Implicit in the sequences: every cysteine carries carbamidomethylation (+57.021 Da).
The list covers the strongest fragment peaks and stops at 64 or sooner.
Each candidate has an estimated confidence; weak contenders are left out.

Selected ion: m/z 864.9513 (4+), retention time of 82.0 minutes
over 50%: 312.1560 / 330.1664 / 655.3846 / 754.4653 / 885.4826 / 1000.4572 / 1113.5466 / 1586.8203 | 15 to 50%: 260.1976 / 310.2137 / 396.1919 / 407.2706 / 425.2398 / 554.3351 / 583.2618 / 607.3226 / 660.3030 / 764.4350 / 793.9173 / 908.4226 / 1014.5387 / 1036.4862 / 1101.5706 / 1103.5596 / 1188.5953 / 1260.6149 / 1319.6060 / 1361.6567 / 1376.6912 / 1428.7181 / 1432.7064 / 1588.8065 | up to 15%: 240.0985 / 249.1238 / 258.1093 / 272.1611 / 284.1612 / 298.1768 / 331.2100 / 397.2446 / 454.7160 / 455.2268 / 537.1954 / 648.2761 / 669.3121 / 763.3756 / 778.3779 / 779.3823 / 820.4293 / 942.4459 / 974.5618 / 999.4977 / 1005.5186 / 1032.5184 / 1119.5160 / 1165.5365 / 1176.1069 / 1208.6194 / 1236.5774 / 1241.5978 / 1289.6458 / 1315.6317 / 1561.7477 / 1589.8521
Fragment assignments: 249.1238 -> int TF | 260.1976 -> y2 | 272.1611 -> int TIG | 298.1768 -> int PLS | 310.2137 -> int PVL | 312.1560 -> b3-H2O | 330.1664 -> b3 | 396.1919 -> int TFF | 407.2706 -> y3 | 425.2398 -> b4-H2O | 455.2268 -> int KPDN | 554.3351 -> y4 | 655.3846 -> y5 | 660.3030 -> b12^2 | 793.9173 -> y14^2 | 885.4826 -> y7 | 1005.5186 -> y27^3 | 1014.5387 -> y8 | 1032.5184 -> b19-NH3^2 | 1101.5706 -> y9 | 1188.5953 -> y10 | 1289.6458 -> y11 | 1319.6060 -> b12 | 1376.6912 -> y12 | 1561.7477 -> b14 | 1586.8203 -> y14
Candidate: DLTIGYDNSKPDNKPVLPLSTSSEMVTFFLK
P(correct): 0.99
Modifications: none
Calculated mass: 3455.7534 Da
Precursor mass error: +6.6 ppm
Intensity explained: 53%
Backbone bonds with an ion: 15 of 30
Order not fixed by the main ion series: D1-T3, G5-D12, N13-K14, P15-L17, P18-L19, M25-V26, L30-K31

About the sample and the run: The protein sample was treated with trypsin for digestion. Fragmented by HCD.